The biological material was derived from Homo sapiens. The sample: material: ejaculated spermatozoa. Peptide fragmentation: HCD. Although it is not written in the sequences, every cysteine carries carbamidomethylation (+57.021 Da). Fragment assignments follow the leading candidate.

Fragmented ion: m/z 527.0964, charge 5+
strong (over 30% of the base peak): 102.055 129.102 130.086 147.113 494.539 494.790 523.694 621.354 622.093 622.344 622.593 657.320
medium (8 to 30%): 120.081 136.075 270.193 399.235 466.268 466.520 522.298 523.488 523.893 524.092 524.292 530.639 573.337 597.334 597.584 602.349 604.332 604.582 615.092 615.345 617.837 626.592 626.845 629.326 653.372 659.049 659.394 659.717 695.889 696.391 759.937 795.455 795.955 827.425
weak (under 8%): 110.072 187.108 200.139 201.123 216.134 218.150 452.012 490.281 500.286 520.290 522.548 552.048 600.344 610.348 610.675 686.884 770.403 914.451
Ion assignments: b5 657.320, y1-H2O 129.102, Imm-E 102.055, y1-NH3 130.086, parent-NH3^5 523.694, y1 147.113, parent-NH3^5 13C 523.893, y18+++ 659.049, y14++ 13C 795.955, y14++ 795.455, b3 399.235, y14+++ 530.639, Imm-F 120.081, parent-H2O^5 523.488, a5 629.326, y16+++ 602.349, y15+++ 573.337, y12++ 13C 696.391, y12++ 695.889, parent-NH3^5 13C2 524.092, parent-NH3^5 13C3 524.292, y13++ 759.937, b7 827.425, b2 270.193, y2 218.150, b6 770.403, int SK 216.134, y2-H2O 200.139, y2-NH3 201.123, b8 914.451
Best candidate: RIEEELGSKAKFAGRNFRNPLAK [secure]
Mods: none; Elemental formula: C116H191N37O33; Error: +1.9 ppm; Intensity explained: 50%; Backbone bonds with an ion: 11 of 22; Protein: Alpha-enolase (ENO1, P06733); Measured neutral mass: 2630.446 Da; Residues the ladder does not order: R1-I2, F12-L21